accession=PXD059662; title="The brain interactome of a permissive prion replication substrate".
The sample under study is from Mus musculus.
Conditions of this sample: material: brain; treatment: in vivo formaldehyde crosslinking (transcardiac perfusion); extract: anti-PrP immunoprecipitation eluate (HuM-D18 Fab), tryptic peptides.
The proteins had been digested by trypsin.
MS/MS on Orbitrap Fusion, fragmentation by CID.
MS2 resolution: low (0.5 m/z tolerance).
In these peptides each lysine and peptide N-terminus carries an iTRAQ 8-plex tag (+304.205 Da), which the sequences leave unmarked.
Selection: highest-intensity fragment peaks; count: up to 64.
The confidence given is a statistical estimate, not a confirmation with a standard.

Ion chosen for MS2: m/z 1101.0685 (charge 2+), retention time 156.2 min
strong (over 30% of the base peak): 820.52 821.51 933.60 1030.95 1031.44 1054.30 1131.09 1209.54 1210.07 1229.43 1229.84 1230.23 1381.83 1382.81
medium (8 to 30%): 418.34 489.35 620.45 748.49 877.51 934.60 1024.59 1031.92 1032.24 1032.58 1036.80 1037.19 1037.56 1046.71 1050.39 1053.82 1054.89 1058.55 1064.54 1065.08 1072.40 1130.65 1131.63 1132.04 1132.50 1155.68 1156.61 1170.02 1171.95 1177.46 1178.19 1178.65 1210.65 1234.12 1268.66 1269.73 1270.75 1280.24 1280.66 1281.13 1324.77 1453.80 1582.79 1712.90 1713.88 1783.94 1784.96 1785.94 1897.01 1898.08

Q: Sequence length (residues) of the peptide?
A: A total of 17 residues.

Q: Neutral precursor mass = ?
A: With 1.00728 as the proton mass, (m/z − 1.00728) × 2 = 2200.122 Da.

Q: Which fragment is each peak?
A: {"y8": 820.52, "y9 +L": 933.60, "y10 +I": 1046.71, "y12 +FM": 1324.77, "y13 +E": 1453.80, "y15 +MQ": 1712.90, "y16 +A": 1783.94, "b1 +L": 418.34, "b2 +A": 489.35, "b3 +M": 620.45, "b4 +Q": 748.49, "b5 +E": 877.51, "b6 +F": 1024.59, "b7 +M": 1155.68, "b8 +I": 1268.66, "b9 +L": 1381.83, "y8 isotope": 821.51, "y9 isotope": 934.60, "b7 isotope": 1156.61, "b8 isotope": 1269.73, "b9 isotope": 1382.81, "y15 isotope": 1713.88}

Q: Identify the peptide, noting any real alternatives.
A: LAMQEFMILPVGASSFR [99%]

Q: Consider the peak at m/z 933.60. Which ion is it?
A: You are looking at y9 at m/z 933.60, which corresponds to the last 9 residues (LPVGASSFR), charge 1+.